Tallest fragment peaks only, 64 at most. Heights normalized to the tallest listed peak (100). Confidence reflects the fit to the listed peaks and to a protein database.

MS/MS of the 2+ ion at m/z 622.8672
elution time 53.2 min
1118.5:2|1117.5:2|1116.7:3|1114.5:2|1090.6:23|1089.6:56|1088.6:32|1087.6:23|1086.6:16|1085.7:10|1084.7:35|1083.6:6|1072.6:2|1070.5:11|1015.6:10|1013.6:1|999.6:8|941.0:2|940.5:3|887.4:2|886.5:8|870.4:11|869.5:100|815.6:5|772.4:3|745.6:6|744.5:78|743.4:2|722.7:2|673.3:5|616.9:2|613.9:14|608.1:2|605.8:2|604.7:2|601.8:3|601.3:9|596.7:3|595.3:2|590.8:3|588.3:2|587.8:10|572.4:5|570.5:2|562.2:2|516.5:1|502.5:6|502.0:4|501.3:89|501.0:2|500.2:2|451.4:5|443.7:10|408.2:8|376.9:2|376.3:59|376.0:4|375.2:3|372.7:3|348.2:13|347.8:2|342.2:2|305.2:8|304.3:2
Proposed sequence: (tmtpro)-APVGDAALAR
Confidence: near certain, 99%
PTMs: a TMTpro tag on the N-terminus
Theoretical neutral mass: 1243.7209 Da
Mass error: -0.9 ppm
Matched intensity: 57%
Bond coverage: 8 of 9
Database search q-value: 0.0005
Species: Streptomyces formicae
Observed mass: 1243.720 Da
Residues the ladder does not order: G4-D5
Explained peaks: [(869.5, "y9"), (501.3, "y5"), (744.5, "b5"), (376.3, "b1"), (613.9, "parent-H2O^2"), (348.2, "a1"), (870.4, "y9 isotope"), (1070.5, "b9"), (601.3, "a4"), (886.5, "b7"), (999.6, "b8"), (745.6, "b5 isotope"), (673.3, "y7"), (572.4, "b3"), (815.6, "b6"), (772.4, "y8"), (342.2, "y3-NH3"), (887.4, "b7 isotope")]

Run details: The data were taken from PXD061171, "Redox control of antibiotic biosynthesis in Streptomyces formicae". Organism: Streptomyces formicae. Conditions of this sample: material: whole-cell biomass; medium: SFM agar; time: 5 days growth. The proteins were cleaved with trypsin. The instrument was Orbitrap Eclipse, and the fragmentation method was CID. Fragment masses are of low resolution, good to about 0.5 m/z.